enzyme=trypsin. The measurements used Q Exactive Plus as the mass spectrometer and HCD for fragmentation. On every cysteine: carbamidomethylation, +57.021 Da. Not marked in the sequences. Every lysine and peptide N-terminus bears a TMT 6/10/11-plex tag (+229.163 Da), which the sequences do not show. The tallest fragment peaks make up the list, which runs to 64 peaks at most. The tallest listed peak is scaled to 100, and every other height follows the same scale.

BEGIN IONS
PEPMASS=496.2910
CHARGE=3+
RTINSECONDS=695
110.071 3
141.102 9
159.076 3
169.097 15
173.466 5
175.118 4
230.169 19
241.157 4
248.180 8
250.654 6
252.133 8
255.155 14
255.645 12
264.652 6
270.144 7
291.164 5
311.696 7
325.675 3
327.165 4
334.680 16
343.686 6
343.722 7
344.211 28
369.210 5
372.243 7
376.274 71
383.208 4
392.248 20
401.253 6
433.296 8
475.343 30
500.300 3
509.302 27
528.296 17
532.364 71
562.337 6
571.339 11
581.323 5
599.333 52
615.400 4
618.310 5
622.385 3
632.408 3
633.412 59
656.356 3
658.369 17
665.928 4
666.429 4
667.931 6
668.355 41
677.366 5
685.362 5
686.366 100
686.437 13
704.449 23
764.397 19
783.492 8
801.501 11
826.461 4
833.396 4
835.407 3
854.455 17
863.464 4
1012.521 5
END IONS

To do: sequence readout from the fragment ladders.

The precursor ion at m/z 496.2910 carries charge 3+, so its neutral mass is 1485.851 Da.

From the C-terminus, the y series, with water plus one proton (19.018) as its origin:
y1 376.274: +357.256 = K(+229.16)
y2 475.343: +99.069 = V
y3 532.364: +57.021 = G
y4 633.412: +101.048 = T
y5 704.449: +71.037 = A
y6 801.501: +97.052 = P
Subtracting the last y ion from MH+: 685.36 = a stretch of undetermined residues

b series | from N-terminus | start H+ (1.007):
b1 344.211: +343.204 = N with the terminal +229.16
b3 528.296: +184.085 = a gap, perhaps P + S
b4 599.333: +71.037 = A
b5 686.366: +87.033 = S
b7 854.455: +168.089 = a gap, perhaps A + P
b9 1012.521: +158.066 = a gap, perhaps A + S, or G + T
What is left from the last b ion to MH+ less water: 456.33 = a gap, perhaps K(+229.16) + V

Sequence with mass gaps: N(184.085 Da)ASPATGVK.

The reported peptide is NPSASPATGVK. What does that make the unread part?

184.085 Da is PS, whose residues add up to 184.085.
The peptide's calculated mass is 1485.856 Da.

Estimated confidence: 99%
Annotated peaks:
686.366	b_5
532.364	y_3
376.274	y_1
633.412	y_4
599.333	b_4
668.355	b_5-H2O
475.343	y_2
344.211	b_1
704.449	y_5
392.248	y_6-H2O^2+
230.169	intact tag
528.296	b_3
854.455	b_7
658.369	a_5
169.097	internal-PA
686.437	y_5-H2O
801.501	y_6
571.339	a_4
141.102	internal-PA-CO
783.492	y_6-H2O
252.133	internal-PAT-H2O
270.144	internal-PAT
343.722	y_5-H2O^2+
401.253	y_6^2+
1012.521	b_9
581.323	b_4-H2O
615.400	y_4-H2O
826.461	a_7
327.165	internal-ASPA
159.076	internal-SA
500.300	a_3